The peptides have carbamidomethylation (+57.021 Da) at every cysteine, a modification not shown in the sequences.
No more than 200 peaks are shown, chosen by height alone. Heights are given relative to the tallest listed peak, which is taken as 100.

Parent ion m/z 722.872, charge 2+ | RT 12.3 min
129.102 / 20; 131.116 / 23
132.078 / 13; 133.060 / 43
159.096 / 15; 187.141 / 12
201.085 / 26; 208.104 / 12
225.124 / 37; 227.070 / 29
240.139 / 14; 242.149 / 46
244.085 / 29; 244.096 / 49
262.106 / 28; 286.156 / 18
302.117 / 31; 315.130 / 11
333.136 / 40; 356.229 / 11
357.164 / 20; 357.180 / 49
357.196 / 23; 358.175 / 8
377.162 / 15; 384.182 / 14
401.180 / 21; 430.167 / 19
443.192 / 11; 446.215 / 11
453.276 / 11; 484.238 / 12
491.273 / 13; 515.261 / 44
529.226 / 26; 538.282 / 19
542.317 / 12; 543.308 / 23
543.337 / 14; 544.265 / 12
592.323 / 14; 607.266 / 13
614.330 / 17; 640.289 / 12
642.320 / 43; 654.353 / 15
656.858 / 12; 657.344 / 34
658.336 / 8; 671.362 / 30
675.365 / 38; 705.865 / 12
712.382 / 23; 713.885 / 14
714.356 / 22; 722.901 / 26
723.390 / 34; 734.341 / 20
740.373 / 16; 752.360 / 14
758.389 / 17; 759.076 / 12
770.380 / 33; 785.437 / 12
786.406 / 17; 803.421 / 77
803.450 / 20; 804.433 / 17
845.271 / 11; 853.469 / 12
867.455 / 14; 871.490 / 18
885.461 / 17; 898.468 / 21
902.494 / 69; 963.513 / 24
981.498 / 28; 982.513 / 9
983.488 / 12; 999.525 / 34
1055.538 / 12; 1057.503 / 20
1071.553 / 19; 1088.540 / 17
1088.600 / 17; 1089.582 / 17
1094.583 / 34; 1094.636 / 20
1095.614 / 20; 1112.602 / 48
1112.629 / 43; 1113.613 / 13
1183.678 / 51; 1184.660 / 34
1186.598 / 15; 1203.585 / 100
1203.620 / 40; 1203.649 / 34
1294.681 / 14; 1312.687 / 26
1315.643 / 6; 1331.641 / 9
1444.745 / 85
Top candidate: IQDWVQKTIAEN
ID confidence: 99%
Modifications: none
Share of listed intensity explained: 51%
Cleavages seen: 11 of 11
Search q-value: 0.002
Protein match: Haptoglobin (HP, P00738)
Position in protein: 395-406
Order not fixed by the main ion series: none
Fragment assignments: 1203.585 is y10; 1444.745 is precursor; 803.421 is y7; 902.494 is y8; 244.096 is y2-H2O; 357.180 is b3; 1112.602 is b9; 242.149 is b2; 642.320 is b5; 133.060 is y1; 333.136 is y3; 675.365 is y6; 225.124 is b2-NH3; 999.525 is b8; 657.344 is y6-H2O; 1094.583 is b9-H2O; 770.380 is b6; 262.106 is y2; 981.498 is b8-H2O; 1312.687 is b11; 201.085 is int(AE); 714.356 is precursor-NH3^2+; 898.468 is b7; 401.180 is int(DWV); 430.167 is int(QDW); 1071.553 is y9-NH3; 286.156 is int(WV); 786.406 is y7-NH3; 885.461 is y8-NH3; 614.330 is a5; 752.360 is b6-H2O; 592.323 is b10^2+; 1294.681 is b11-H2O; 1113.613 is b9 iso1; 656.858 is b11^2+; 315.130 is y3-H2O; 356.229 is int(VQK); 446.215 is y4; 982.513 is b8-NH3; 1331.641 is y11; 658.336 is y6-NH3

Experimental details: The sample under study is from Homo sapiens. Untargeted peptidomics of human citrate plasma to examine how circulating peptides change with SARS-CoV-2 infection and COVID-19 severity. Plasma from severe and mildly symptomatic hospitalised COVID-19 patients was compared with SARS-CoV-2 negative controls. Experimental condition: material: citrate plasma; extract: peptides (anion exchange enrichment, C18 SPE); clinical group: SARS-CoV-2 negative control. There was no protease digestion in this experiment. Acquisition instrument: Q Exactive Plus.